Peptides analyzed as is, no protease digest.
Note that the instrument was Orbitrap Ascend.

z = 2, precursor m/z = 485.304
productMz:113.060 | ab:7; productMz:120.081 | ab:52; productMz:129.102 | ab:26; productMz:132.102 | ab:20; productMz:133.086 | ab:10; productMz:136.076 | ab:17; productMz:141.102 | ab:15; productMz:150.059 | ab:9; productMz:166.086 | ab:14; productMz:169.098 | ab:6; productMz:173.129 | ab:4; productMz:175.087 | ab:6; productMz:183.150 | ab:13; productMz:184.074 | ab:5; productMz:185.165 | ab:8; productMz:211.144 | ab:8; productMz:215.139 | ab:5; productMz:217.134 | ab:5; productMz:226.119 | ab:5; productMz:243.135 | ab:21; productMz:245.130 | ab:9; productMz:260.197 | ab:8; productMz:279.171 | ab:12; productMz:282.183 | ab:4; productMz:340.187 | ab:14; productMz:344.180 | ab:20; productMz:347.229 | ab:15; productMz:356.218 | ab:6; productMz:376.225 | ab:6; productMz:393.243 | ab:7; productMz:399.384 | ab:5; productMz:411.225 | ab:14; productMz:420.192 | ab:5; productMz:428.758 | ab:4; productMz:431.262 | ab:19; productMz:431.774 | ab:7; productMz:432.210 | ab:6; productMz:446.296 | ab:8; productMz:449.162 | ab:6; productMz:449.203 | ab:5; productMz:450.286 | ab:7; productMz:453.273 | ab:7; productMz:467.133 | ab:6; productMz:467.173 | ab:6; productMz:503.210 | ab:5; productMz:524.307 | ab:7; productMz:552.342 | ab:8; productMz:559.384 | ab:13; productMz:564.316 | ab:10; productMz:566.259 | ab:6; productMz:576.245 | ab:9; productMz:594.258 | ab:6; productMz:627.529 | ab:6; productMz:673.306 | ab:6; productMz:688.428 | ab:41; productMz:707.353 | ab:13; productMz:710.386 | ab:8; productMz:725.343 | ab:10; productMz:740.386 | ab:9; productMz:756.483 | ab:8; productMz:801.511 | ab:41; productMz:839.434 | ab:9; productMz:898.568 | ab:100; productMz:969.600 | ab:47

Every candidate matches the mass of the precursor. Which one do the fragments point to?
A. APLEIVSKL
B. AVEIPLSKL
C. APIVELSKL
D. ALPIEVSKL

APLEIVSKL, candidate A. Count the b and y ions that match: 12 for A, 4 for B, 8 for C and 9 for D.

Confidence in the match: 99%
Identified fragments:
* 898.57 = y8
* 969.60 = p
* 801.51 = y7
* 688.43 = y6
* 132.10 = y1
* 347.23 = y3
* 141.10 = a2
* 340.19 = internal PLE
* 411.23 = b4
* 559.38 = y5
* 552.34 = internal PLEIV
* 260.20 = y2
* 446.30 = y4
* 453.27 = internal PLEI
* 524.31 = b5
* 169.10 = b2
* 356.22 = internal LEI
* 215.14 = y4-NH3++
* 282.18 = b3